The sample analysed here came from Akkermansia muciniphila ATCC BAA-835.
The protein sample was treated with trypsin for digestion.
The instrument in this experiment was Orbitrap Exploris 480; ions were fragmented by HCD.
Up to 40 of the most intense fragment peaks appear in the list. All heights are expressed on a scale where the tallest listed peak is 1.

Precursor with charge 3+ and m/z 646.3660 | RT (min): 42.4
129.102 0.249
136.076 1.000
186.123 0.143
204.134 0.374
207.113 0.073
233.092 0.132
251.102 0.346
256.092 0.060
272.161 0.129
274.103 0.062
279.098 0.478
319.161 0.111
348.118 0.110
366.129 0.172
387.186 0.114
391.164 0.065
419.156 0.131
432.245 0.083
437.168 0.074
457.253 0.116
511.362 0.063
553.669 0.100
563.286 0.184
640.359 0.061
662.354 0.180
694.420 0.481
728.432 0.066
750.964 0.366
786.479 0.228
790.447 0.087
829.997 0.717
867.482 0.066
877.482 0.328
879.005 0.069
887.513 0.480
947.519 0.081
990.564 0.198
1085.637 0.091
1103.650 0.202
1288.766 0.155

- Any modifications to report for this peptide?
  No modification to report.

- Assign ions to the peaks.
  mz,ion
129.102,y1-H2O
136.076,immonium Y
186.123,y2-H2O
204.134,y2
251.102,a2
256.092,internal-DSA-H2O
272.161,internal-SAL
274.103,internal-DSA
279.098,b2
319.161,y3
348.118,b3-H2O
366.129,b3
387.186,internal-DSAL
419.156,b4-H2O
432.245,y4
437.168,b4
553.669,y16+++
563.286,y5
640.359,p-H2O+++
662.354,y6
694.420,y13++
750.964,y14++
786.479,y15++
790.447,y7
829.997,y16++
867.482,b16++
877.482,y8
879.005,y17-NH3++
887.513,y17++
947.519,b9
990.564,y9
1085.637,y10-H2O
1103.650,y10
1288.766,y12

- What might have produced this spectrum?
  YDSALVGKLISKVMLDGK
Match confidence: 99%
Other contenders: none in contention